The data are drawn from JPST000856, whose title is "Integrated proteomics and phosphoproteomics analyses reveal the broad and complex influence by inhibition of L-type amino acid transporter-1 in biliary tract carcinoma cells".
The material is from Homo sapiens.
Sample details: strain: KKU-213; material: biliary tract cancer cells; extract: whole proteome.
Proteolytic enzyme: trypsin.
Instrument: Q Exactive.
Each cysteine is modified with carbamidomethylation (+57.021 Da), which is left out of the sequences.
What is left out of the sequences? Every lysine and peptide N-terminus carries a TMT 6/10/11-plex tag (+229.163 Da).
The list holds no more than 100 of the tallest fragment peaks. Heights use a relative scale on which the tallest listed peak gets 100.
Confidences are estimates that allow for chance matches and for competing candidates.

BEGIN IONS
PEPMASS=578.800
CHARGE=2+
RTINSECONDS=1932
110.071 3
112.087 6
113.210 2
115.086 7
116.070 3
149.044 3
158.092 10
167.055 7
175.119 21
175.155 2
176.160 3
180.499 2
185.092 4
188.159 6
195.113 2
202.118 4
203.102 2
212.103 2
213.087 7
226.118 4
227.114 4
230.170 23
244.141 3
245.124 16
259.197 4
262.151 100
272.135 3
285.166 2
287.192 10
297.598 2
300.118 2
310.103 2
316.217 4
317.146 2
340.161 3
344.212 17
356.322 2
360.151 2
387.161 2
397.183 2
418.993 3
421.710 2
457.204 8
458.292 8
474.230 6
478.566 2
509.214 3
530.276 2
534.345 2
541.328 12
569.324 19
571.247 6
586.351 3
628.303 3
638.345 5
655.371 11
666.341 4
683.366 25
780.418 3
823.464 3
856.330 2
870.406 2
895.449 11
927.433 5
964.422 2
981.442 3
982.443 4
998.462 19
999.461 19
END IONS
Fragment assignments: 175.119 -> y(1)+, 262.151 -> y(2)+, 474.230 -> y(4)+, 870.406 -> y(8)+, 287.192 -> b(1)+, 344.212 -> b(2)+, 569.324 -> b(4)+, 683.366 -> b(5)+, 780.418 -> b(6)+, 895.449 -> b(7)+, 158.092 -> y(1)-NH3+, 244.141 -> y(2)-H2O+, 245.124 -> y(2)-NH3+, 360.151 -> y(3)-NH3+, 457.204 -> y(4)-NH3+, 571.247 -> y(5)-NH3+, 666.341 -> b(5)-NH3+, 259.197 -> a(1)+, 316.217 -> a(2)+, 541.328 -> a(4)+, 655.371 -> a(5)+, 185.092 -> internal-PD-CO, 212.103 -> internal-NP, 213.087 -> internal-PD, 226.118 -> internal-PQ, 300.118 -> internal-PDS, 340.161 -> internal-PQN, 397.183 -> internal-GPQN, 112.087 -> immonium R-NH3, 230.170 -> intact tag
Suggested sequence: GGPQNPDSR - 99%
Modified residues: only the fixed ones; Chemical formula: C44[13C]4H78N15[15N]O17; Theoretical neutral mass: 1155.5835 Da; Share of listed intensity explained: 69%; Bond coverage: 7 of 8; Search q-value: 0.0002; Source protein: Chondroitin sulfate glucuronyltransferase (CHPF2, Q9P2E5); Precursor neutral mass: 1155.585 Da; Order not shown by the fragments: P3-Q4